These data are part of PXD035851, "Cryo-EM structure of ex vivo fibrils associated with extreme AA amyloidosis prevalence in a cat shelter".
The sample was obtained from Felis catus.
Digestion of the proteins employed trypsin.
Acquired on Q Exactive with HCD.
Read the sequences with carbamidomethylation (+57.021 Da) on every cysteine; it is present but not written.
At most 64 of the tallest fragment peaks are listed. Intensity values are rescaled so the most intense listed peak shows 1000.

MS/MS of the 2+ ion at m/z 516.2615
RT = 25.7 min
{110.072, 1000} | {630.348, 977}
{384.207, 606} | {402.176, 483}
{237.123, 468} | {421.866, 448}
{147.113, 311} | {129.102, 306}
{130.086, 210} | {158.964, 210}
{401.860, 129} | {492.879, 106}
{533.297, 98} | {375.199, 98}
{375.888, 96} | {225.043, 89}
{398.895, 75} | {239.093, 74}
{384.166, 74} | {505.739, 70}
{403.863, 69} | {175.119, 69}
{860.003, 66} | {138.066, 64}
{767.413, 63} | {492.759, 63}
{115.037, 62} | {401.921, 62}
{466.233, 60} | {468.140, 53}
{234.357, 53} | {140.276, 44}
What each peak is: y1 147.113, y5 533.297, y6 630.348, y7 767.413, y7^2 384.207, b3 402.176, y1-H2O 129.102, y1-NH3 130.086, y7-H2O^2 375.199, b3-H2O 384.166, a2 237.123, immonium H 110.072
Assignment: TYHPGETVK, very strong
Theoretical neutral mass: 1030.5084 Da
Share of listed intensity explained: 71%
Bond coverage: 4 of 8
Protein's organism: Felis catus
Measured neutral mass: 1030.508 Da